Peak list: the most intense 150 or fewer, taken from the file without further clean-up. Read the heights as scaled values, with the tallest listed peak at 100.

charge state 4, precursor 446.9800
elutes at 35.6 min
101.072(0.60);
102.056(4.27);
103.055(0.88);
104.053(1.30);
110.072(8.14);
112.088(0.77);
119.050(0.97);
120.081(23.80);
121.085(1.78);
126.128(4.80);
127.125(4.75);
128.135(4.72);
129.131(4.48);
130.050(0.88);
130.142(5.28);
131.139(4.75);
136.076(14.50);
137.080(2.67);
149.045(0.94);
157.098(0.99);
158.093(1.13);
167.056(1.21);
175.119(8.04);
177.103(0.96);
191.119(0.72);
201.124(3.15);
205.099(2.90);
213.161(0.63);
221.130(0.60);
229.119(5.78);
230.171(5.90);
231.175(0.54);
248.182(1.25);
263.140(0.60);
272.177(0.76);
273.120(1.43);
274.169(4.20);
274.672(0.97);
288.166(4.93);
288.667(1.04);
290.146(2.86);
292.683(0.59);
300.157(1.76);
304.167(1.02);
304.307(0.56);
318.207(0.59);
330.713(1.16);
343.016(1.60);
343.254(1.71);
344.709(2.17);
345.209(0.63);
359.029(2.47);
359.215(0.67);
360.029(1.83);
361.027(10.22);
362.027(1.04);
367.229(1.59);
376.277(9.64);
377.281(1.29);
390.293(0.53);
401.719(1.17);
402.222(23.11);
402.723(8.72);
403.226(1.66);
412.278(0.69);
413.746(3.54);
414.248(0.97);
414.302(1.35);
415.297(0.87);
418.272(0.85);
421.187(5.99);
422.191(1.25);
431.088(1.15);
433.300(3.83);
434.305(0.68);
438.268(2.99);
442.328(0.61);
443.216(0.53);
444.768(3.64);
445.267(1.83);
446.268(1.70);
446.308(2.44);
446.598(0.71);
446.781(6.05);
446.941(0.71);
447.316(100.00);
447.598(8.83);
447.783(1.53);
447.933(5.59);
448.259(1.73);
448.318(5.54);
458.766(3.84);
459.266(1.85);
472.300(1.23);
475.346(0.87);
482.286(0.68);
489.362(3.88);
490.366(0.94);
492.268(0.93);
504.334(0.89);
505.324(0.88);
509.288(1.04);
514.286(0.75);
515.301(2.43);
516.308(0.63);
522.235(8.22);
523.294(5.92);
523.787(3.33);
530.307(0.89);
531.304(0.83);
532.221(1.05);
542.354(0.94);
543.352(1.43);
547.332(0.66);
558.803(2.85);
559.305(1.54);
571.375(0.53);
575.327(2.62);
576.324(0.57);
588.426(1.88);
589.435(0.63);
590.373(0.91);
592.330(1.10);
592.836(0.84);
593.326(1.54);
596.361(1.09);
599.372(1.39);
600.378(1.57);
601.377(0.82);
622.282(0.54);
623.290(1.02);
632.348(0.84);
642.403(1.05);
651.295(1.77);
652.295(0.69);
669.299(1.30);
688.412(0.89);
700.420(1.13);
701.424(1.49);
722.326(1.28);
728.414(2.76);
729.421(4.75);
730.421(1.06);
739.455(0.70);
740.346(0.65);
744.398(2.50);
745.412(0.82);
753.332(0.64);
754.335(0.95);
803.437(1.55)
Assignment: (tmt)-HAHLDIEAFTMDR
Confidence: 99%
Modifications: a TMT 6/10/11-plex tag on the N-terminus; Chemical formula: C75[13C]4H122N21[15N]O23S; Monoisotopic mass: 1783.8878 Da; Precursor mass error: +1.7 ppm; Intensity explained: 38%; Source protein: Argininosuccinate synthase (Ass1, P09034); Measured neutral mass: 1783.891 Da; Order taken from the database: none
Interpreted peaks: y1 (175.119), y2 (290.146), y3 (421.187), y4 (522.235), y5 (669.299), y6 (740.346), b1 (367.229), b2 (438.268), b3 (575.327), b3^2 (288.166), b4 (688.412), b4^2 (344.709), b5 (803.437), b5^2 (402.222), b6^2 (458.766), b8^2 (558.803), y1-NH3 (158.093), y2-NH3 (273.120), y5-H2O (651.295), y6-H2O (722.326), b7-H2O^2 (514.286), a3 (547.332), internal LD-CO (201.124), internal LD (229.119), immonium E (102.056), immonium M (104.053), immonium H (110.072), immonium R-NH3 (112.088), immonium F (120.081), whole tag (230.171), reporter (126.128), reporter (127.125), reporter (128.135), reporter (129.131), reporter (130.142), reporter (131.139), immonium F M+1 (121.085), whole tag M+1 (231.175), b3^2 M+1 (288.667), b4^2 M+1 (345.209), b5^2 M+1 (402.723), b5^2 M+2 (403.226), y3 M+1 (422.191), b6^2 M+1 (459.266), b8^2 M+1 (559.305), y5-H2O M+1 (652.295)

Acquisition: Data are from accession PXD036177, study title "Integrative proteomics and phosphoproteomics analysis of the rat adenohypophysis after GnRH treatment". Taxon: Rattus norvegicus. Conditions of this sample: material: adenohypophysis; multiplexed conditions: negative control and GnRH (gonadorelin) treated. Digested with trypsin. MS/MS on Q Exactive HF, fragmentation by HCD.